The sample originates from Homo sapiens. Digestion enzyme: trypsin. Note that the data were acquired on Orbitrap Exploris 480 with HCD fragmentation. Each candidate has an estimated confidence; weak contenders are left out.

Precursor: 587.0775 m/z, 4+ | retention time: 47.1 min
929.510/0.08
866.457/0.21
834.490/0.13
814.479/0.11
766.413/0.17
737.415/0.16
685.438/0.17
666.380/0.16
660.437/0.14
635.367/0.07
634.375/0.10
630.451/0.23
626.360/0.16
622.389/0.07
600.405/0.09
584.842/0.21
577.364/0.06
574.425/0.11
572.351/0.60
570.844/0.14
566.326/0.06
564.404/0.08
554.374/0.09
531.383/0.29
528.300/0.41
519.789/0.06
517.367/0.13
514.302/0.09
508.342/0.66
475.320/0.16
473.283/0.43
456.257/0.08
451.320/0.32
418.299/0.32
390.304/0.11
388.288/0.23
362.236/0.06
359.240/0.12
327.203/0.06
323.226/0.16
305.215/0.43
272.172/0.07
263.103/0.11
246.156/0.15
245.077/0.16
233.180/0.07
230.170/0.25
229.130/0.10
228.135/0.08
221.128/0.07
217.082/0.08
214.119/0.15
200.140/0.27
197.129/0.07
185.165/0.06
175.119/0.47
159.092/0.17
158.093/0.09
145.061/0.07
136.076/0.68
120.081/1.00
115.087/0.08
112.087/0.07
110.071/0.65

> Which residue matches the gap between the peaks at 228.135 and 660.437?
The gap comes to 432.302. The residue that fits is lysine (K) with a TMTpro tag, residue mass 432.302.

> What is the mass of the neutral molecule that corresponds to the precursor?
It comes to 2344.281 Da, via (m/z − 1.00728) × 4.

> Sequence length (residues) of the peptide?
It contains 18 residues.

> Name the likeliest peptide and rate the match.
NIK(+304.21)HSGNITFDEIVNIAR
How sure: near certain

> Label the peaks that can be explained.
y1	175.119
y2	246.156
y3	359.240
y4	473.283
y5	572.351
y6	685.438
y7	814.479
y8	929.510
b2	228.135
b3	660.437
b7^2+	528.300
b8^2+	584.842
b9^2+	635.367
b11^2+	766.413
y1-NH3	158.093
y2-NH3	229.130
y4-NH3	456.257
b7-NH3^2+	519.789
b9-H2O^2+	626.360
a2	200.140
int. SG	145.061
int. VN	214.119
int. DE-CO	217.082
int. DE	245.077
int. FD	263.103
int. IVN	327.203
immonium H	110.071
immonium R-NH3	112.087
immonium F	120.081
whole tag	305.215

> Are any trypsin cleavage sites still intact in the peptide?
1 altogether: after K3.